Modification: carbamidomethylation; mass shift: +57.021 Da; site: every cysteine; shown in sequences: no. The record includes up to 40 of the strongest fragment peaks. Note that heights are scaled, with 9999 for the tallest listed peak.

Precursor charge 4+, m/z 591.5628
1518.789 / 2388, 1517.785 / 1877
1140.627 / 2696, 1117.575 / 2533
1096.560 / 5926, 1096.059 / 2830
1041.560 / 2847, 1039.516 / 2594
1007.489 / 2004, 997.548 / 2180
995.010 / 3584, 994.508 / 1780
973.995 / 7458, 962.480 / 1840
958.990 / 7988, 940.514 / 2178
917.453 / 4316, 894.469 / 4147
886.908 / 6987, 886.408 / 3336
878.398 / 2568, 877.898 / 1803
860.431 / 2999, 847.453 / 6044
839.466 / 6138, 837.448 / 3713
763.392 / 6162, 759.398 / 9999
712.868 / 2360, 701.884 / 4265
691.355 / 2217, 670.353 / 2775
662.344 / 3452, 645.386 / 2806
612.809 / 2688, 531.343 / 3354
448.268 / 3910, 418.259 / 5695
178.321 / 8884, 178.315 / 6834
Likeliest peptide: RLMLNGHTTVVYDRNEAFVK
P(correct): 0.99
Monoisotopic mass: 2362.2216 Da; Error: +0.2 ppm; Explained intensity: 78%; Backbone bonds with an ion: 16 of 19; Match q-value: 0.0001
Assignments:
- 418.259: c3
- 448.268: z4
- 531.343: c4
- 612.809: z10(2+)
- 645.386: c5
- 662.344: z11(2+)
- 670.353: y11(2+)
- 691.355: z6
- 701.884: c12(2+)
- 712.868: z12(2+)
- 759.398: c13(2+)
- 763.392: z13(2+)
- 837.448: c14(2+)
- 839.466: c7
- 847.453: z7
- 860.431: z15(2+)
- 894.469: c15(2+)
- 917.453: z16(2+)
- 940.514: c8
- 958.990: c16(2+)
- 962.480: z8
- 973.995: z17(2+)
- 994.508: c17(2+)
- 995.010: c17(2+)+i
- 1039.516: z18(2+)
- 1041.560: c9
- 1096.059: z19(2+)
- 1096.560: z19(2+)+i
- 1117.575: c19(2+)
- 1140.627: c10
- 1517.785: c13
- 1518.789: c13+i

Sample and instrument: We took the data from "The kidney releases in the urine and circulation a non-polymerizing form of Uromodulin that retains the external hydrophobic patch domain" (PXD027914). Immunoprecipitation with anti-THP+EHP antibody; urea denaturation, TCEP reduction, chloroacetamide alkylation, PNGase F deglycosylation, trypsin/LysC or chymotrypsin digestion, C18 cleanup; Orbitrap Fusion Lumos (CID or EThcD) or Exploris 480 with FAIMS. The peptides result from digestion with trypsin. Spectra were acquired by EThcD fragmentation.